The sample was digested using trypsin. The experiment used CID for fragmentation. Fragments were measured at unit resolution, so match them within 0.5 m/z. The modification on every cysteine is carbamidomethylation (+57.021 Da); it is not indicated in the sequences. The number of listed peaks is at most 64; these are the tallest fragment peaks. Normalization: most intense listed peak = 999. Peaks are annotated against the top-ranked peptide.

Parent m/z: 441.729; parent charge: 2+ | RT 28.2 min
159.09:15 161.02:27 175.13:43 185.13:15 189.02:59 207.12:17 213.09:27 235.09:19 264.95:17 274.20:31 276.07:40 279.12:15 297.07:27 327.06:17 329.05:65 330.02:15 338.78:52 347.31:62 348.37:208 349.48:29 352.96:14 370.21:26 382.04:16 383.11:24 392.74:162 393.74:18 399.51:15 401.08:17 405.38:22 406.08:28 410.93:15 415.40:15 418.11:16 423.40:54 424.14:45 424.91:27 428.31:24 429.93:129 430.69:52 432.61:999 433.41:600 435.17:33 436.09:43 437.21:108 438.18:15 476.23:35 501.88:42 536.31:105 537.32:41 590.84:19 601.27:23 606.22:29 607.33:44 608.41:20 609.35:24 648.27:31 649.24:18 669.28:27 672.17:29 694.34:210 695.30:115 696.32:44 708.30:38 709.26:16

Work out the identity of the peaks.
175.13 -> y1 +R | 274.20 -> y2 +V | 437.21 -> y3 +Y | 536.31 -> y4 +V | 607.33 -> y5 +A | 694.34 -> y6 +S | 189.02 -> b2 +GM | 276.07 -> b3 +S | 609.35 -> b6 +AVY | 708.30 -> b7 +V | 329.05 -> b4-H2O | 161.02 -> a2 | 432.61 -> precursor-H2O(2+) | 438.18 -> y3 isotope | 537.32 -> y4 isotope | 608.41 -> y5 isotope | 695.30 -> y6 isotope | 709.26 -> b7 isotope

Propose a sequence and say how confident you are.
GMSAVYVR, probability 0.99